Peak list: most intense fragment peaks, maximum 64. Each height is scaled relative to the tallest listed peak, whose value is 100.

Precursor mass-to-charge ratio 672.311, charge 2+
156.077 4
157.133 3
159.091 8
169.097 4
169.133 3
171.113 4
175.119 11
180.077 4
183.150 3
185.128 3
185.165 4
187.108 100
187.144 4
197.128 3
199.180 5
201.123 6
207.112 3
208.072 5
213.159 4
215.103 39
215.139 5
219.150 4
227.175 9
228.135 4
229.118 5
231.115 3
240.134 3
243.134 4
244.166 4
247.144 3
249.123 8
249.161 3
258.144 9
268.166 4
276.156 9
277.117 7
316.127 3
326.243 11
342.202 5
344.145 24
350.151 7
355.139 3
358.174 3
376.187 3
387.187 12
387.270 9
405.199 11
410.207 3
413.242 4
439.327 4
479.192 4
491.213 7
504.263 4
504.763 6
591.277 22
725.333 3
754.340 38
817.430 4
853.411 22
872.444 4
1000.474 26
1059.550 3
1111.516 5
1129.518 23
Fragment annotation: 187.108 = a2 | 215.103 = b2 | 754.340 = y5 | 1000.474 = y7 | 344.145 = b3 | 1129.518 = y8 | 853.411 = y6 | 591.277 = y4 | 387.187 = y3-H2O | 405.199 = y3 | 276.156 = y2 | 258.144 = y2-H2O | 159.091 = immonium W | 249.123 = int EF-CO | 491.213 = b4 | 277.117 = int EF | 350.151 = int YW | 201.123 = int VE-CO | 229.118 = int VE | 1111.516 = y8-H2O | 479.192 = int YWE | 219.150 = int FV-CO | 410.207 = int FVY | 376.187 = int VEF | 316.127 = int WE | 247.144 = int FV | 358.174 = int VEF-H2O
Putative peptide: DVEFVYWEEK (0.99)
Formula: C64H86N12O20
Matched intensity: 71%
Bond coverage: 7 of 9
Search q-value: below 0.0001
Taxon: Aquifex aeolicus
Neutral mass: 1342.607 Da

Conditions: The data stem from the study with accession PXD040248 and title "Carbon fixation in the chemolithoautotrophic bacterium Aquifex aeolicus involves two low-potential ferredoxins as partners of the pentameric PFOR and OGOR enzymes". The biological material was derived from Aquifex aeolicus. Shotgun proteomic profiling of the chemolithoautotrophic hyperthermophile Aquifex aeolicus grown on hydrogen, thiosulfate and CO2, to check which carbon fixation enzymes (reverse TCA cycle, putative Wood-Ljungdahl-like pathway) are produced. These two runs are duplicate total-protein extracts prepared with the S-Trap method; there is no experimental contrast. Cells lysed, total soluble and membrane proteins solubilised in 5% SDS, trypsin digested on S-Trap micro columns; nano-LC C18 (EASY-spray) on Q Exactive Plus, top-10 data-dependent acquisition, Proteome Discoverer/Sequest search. Sample conditions: strain: VF5; material: cells; medium: SME mineral medium with thiosulfate under H2/CO2; time: late exponential phase; extract: total protein extract (5% SDS), S-Trap digestion. Digestion protease: trypsin. Fragmentation was done with HCD.